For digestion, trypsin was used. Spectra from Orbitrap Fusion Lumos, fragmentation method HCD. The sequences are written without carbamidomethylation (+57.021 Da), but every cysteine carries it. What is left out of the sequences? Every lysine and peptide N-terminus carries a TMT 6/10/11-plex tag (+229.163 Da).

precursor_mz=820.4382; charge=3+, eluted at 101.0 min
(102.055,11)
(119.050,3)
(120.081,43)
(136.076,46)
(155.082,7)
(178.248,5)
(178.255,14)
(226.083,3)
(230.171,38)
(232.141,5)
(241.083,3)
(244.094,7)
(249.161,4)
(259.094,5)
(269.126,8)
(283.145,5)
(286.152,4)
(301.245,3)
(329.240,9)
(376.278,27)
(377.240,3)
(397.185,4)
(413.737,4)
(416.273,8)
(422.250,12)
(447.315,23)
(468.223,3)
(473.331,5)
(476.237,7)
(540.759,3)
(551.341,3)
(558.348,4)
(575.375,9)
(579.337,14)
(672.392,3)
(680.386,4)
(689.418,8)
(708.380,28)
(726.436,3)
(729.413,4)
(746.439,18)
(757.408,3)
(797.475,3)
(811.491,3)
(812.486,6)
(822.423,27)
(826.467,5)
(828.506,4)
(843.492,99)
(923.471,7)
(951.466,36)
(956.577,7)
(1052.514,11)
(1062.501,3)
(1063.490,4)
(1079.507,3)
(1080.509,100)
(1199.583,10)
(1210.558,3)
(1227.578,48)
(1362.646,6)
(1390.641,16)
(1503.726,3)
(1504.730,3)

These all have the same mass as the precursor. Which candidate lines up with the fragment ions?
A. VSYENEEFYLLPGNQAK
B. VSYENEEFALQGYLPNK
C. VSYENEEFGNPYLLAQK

Answer: A

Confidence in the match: 0.99
Annotation: immonium E = 102.055, immonium F = 120.081, immonium Y = 136.076, internal PG = 155.082, internal EN-H2O = 226.083, intact tag = 230.171, internal EE-H2O = 241.083, internal EN = 244.094, internal EE = 259.094, internal PGN = 269.126, a1 = 301.245, b1 = 329.240, y1 = 376.278, internal PGNQ = 397.185, y6-NH3^2 = 413.737, b2 = 416.273, y6^2 = 422.250, y2 = 447.315, internal PGNQA = 468.223, a3 = 551.341, y3-NH3 = 558.348, y3 = 575.375, b3 = 579.337, y4-NH3 = 672.392, a4 = 680.386, y4 = 689.418, b4 = 708.380, y5-NH3 = 729.413, y5 = 746.439, b5 = 822.423, y6-NH3 = 826.467, y6 = 843.492, a6 = 923.471, b6 = 951.466, y7 = 956.577, a7 = 1052.514, b7-H2O = 1062.501, b7-NH3 = 1063.490, b7 = 1080.509, a8 = 1199.583, b8-NH3 = 1210.558, b8 = 1227.578, a9 = 1362.646, b9 = 1390.641, b10 = 1503.726, b10 13C = 1504.730